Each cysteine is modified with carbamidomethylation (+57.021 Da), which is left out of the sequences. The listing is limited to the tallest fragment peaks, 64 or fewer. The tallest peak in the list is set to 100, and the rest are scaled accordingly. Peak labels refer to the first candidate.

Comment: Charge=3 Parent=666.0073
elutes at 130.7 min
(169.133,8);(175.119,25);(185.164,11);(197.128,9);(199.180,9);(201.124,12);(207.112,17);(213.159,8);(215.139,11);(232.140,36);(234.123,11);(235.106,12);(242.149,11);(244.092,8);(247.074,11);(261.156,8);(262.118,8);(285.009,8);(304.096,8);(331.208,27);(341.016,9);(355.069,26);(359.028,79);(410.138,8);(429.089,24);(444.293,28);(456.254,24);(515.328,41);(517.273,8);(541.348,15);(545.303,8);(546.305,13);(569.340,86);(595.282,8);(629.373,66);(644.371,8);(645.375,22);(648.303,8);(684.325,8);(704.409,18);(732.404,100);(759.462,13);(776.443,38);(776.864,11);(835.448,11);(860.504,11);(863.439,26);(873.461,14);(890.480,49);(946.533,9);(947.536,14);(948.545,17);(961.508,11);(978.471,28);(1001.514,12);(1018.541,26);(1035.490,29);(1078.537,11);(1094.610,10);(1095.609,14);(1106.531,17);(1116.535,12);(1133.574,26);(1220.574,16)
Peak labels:
732.404 → b6+
569.340 → b5+
629.373 → y6+
890.480 → y8+
515.328 → y5+
776.443 → y7+
232.140 → y2+
1035.490 → b9+
978.471 → b8+
444.293 → y4+
331.208 → y3+
863.439 → b7+
1133.574 → y11+
1018.541 → y10+
175.119 → y1+
456.254 → b4+
704.409 → a6+
1106.531 → b10+
1220.574 → b11+
541.348 → a5+
873.461 → y8-NH3+
1001.514 → y10-NH3+
1116.535 → y11-NH3+
234.123 → internal-NF-CO
1078.537 → a10+
776.864 → b14++
185.164 → internal-LV-CO
247.074 → internal-MD
835.448 → a7+
304.096 → internal-MDG
684.325 → b12++
262.118 → internal-NF
213.159 → internal-LV
244.092 → internal-DGA
410.138 → internal-YMD
Sequence: RDALLYMDGANFNALVGR (prob. 99%)
PTMs: none; Formula: C87H138N26O26S; Theoretical neutral mass: 1994.9996 Da; Protein match: Probable glycine dehydrogenase (decarboxylating) subunit 2 (gcvPB, O67740)

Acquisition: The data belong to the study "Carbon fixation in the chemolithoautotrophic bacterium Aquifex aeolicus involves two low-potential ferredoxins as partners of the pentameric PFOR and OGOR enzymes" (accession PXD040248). Sample source (organism): Aquifex aeolicus. The sample: strain: VF5; material: cells; medium: SME mineral medium with thiosulfate under H2/CO2; time: late exponential phase; extract: total protein extract (5% SDS), S-Trap digestion. enzyme=trypsin. Fragment spectra were generated by HCD and measured on Q Exactive.